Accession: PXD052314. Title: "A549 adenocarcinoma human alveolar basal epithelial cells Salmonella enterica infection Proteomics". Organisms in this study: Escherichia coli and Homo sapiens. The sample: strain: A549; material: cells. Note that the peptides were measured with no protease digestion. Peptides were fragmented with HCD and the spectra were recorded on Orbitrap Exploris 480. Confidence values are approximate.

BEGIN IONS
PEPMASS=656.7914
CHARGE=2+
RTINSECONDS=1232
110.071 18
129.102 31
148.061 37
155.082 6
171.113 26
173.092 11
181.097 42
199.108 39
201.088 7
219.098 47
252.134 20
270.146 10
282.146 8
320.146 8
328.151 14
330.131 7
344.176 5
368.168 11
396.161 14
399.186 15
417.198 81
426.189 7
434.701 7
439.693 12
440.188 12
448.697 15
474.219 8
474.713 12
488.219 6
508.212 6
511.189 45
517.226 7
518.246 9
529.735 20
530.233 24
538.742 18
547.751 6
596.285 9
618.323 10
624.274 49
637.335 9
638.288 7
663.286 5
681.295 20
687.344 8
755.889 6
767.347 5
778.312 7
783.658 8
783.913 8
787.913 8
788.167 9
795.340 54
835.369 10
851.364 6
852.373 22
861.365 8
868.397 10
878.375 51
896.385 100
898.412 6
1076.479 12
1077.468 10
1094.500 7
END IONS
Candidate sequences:
  SGNHDIGNTPTAE	high, 99%
Modifications: none; Elemental formula: C52H81N17O23; Monoisotopic mass: 1311.5691 Da; Backbone bonds with an ion: 9 of 12; Observed mass: 1311.568 Da; Stretches of unproven order: S1-H4
Fragment matches: y1 (148.06), y2 (219.10), y3 (320.15), y4 (417.20), y5 (518.25), b4 (396.16), b5 (511.19), b6 (624.27), b7 (681.30), b8 (795.34), b9 (896.39), b9^2+ (448.70), b11^2+ (547.75), y2-H2O (201.09), y4-H2O (399.19), b7-H2O (663.29), b8-NH3 (778.31), b9-H2O (878.38), b9-H2O^2+ (439.69), b9-NH3^2+ (440.19), b10-H2O^2+ (488.22), b11-H2O (1076.48), b11-NH3 (1077.47), b11-H2O^2+ (538.74), a4 (368.17), a8 (767.35), a9 (868.40), internal TA-H2O (155.08), internal IG (171.11), internal TA (173.09), internal TP-H2O (181.10), internal TP (199.11), internal PTA-H2O (252.13), internal PTA (270.15), imm(H) (110.07)